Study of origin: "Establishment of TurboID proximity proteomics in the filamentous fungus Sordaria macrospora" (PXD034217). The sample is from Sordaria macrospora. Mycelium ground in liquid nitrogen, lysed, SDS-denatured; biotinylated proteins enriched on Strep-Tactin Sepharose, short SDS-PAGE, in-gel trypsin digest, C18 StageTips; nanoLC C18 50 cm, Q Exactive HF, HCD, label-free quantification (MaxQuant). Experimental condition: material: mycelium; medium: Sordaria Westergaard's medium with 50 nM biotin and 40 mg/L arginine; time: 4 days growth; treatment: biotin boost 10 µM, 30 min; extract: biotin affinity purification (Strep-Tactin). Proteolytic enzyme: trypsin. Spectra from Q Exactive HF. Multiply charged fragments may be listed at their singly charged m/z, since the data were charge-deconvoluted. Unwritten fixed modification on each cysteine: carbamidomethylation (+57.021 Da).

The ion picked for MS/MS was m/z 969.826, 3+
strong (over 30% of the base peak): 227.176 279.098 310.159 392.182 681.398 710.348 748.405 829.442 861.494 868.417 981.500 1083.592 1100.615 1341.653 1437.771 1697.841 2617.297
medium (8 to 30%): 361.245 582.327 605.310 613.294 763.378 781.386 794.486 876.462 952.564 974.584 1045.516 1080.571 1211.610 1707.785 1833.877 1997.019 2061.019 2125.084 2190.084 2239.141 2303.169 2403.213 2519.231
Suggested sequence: LLYDTLQNILM[+15.9949]GYDNQIIMQQTLK, carrying a sodium ion in place of a proton (+21.982 Da) at an undetermined site [0.40]
Neutral mass: 2906.456 Da
Peak assignments: b2 227.176, y3 361.245, int. LYD 392.182, y6 748.405, b7-H2O 829.442, y7 861.494, y15 1833.877, y17-CH4SO 1997.019, y17 2061.019, y18-CH4SO 2125.084, y20 2403.213, y22-CH4SO 2617.297